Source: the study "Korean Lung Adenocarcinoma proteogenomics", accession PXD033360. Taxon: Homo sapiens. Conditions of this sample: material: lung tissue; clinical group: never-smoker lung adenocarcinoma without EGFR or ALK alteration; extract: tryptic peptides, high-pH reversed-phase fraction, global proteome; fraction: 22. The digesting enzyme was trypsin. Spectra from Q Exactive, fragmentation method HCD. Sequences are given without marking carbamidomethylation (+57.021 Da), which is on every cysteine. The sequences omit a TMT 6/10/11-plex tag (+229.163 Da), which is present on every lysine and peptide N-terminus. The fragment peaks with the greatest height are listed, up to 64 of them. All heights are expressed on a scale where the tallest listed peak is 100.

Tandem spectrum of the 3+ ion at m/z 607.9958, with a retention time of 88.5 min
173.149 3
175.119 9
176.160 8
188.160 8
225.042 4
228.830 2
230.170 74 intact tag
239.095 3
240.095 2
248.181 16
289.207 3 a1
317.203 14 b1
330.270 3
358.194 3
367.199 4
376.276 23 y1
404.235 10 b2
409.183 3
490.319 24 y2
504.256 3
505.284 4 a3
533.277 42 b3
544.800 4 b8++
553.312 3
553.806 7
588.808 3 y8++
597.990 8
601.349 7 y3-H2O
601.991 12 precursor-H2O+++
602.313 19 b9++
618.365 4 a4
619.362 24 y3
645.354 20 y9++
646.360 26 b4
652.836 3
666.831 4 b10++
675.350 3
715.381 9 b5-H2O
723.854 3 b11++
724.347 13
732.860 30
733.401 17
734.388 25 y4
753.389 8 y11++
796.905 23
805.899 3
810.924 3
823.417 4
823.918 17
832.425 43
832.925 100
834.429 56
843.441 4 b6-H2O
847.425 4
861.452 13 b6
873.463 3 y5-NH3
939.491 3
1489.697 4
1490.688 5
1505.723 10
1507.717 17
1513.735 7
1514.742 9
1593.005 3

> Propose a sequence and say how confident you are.
SSELSQARDENK
ID confidence: 0.99

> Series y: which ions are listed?
y1, y2, y3, y4, y8, y9 and y11.

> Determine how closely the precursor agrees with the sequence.
Error in ppm: +1.2 (calculated m/z 607.9951).